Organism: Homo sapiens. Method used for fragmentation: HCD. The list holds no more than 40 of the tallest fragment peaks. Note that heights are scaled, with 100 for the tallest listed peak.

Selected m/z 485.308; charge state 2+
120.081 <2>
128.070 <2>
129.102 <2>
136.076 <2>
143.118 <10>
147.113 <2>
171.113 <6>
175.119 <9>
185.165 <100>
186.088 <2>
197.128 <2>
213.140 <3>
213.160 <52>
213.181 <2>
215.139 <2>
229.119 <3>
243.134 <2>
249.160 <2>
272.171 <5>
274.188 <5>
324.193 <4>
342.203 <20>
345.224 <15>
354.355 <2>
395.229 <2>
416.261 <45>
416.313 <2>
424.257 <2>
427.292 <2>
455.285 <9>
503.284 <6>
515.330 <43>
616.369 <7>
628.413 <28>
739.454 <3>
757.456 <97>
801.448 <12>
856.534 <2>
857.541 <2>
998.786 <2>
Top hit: LVELVAAVR - 0.99
Theoretical neutral mass: 968.6019 Da | Backbone bonds with an ion: 7 of 8 | From protein: Soluble scavenger receptor cysteine-rich domain-containing protein SSC5D (SSC5D, A1L4H1) | Location: 1490-1498 | Organism: Homo sapiens | Neutral mass: 968.601 Da | Residues whose order the peaks leave open: L1-V2
Fragment assignments: 185.165 (a2); 757.456 (y7); 213.160 (b2); 416.261 (y4); 515.330 (y5); 628.413 (y6); 342.203 (b3); 345.224 (y3); 143.118 (VA-CO internal); 455.285 (b4); 175.119 (y1); 171.113 (VA internal); 274.188 (y2); 324.193 (b3-H2O); 229.119 (VE internal); 215.139 (EL-CO internal); 243.134 (EL internal); 427.292 (a4)